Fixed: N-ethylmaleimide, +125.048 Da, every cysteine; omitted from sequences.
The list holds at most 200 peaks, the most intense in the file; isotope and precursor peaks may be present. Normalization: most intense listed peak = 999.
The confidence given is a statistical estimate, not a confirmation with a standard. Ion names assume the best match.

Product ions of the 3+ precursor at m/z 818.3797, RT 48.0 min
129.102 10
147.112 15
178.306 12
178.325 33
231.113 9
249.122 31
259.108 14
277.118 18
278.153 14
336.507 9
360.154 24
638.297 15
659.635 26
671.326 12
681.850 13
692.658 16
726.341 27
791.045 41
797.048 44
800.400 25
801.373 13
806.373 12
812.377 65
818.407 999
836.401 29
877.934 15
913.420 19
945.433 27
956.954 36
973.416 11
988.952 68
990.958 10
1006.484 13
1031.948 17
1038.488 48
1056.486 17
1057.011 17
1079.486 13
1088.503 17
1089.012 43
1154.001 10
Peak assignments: 129.10 y1-H2O, 147.11 y1, 249.12 a2, 259.11 b2-H2O, 277.12 b2, 278.15 y2, 360.15 b3-H2O, 681.85 y11^2, 692.66 y18^3, 726.34 y19^3, 797.05 parent-CH4SO^3, 812.38 parent-H2O^3, 836.40 y14^2, 945.43 y16^2, 956.95 y17-CH4SO^2, 973.42 b17-H2O^2, 988.95 y17^2, 1006.48 y18-CH4SO^2, 1031.95 b18^2, 1038.49 y18^2, 1057.01 y19-CH4SO^2, 1079.49 b19-H2O^2, 1088.50 b19^2, 1089.01 y19^2, 1154.00 b20^2
Interpretation: EFTVSAM[+15.9949]HGDMEQAQREVIMK - 0.90
PTMs: oxidation on M7
Elemental formula: C102H165N29O35S3
Error: -0.5 ppm
Matched intensity: 33%
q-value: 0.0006
Observed mass: 2452.117 Da

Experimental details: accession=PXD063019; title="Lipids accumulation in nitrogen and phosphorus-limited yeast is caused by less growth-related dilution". Species listed for the study: Yarrowia lipolytica and Rhodotorula toruloides. The proteins underwent trypsin digestion. Fragmentation type: HCD.